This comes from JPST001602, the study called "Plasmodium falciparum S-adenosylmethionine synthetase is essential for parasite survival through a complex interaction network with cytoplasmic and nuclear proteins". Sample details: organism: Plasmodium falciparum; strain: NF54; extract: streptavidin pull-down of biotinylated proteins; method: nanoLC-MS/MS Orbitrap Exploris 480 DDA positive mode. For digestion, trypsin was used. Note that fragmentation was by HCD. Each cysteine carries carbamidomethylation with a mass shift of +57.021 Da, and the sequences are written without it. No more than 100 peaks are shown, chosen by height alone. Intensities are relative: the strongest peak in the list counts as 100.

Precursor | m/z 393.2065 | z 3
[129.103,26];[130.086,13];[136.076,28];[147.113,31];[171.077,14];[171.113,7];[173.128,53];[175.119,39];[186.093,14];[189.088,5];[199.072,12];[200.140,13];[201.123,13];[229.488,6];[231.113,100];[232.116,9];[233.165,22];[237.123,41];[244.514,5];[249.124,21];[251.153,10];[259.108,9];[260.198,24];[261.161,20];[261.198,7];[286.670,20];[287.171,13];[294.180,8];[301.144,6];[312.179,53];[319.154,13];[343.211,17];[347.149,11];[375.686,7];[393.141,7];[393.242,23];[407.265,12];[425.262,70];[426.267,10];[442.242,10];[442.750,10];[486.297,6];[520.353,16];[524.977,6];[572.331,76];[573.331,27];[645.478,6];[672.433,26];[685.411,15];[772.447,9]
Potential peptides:
1. EFESLFIHR	0.99
Mods: none | Chemical formula: C55H80N14O15 | Share of listed intensity explained: 38% | Bonds covered: 6 of 8 | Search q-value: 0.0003 | Precursor neutral mass: 1176.598 Da
Annotation: y1 +R at 175.12, y2 +H at 312.18, y3 +I at 425.26, y4 +F at 572.33, y4 2+ at 286.67, y5 +L at 685.41, y5 2+ at 343.21, y6 +S at 772.45, y7-H2O 2+ at 442.24, b2-H2O at 259.11, a2 at 249.12, y4 2+ isotope at 287.17, y3 isotope at 426.27, y4 isotope at 573.33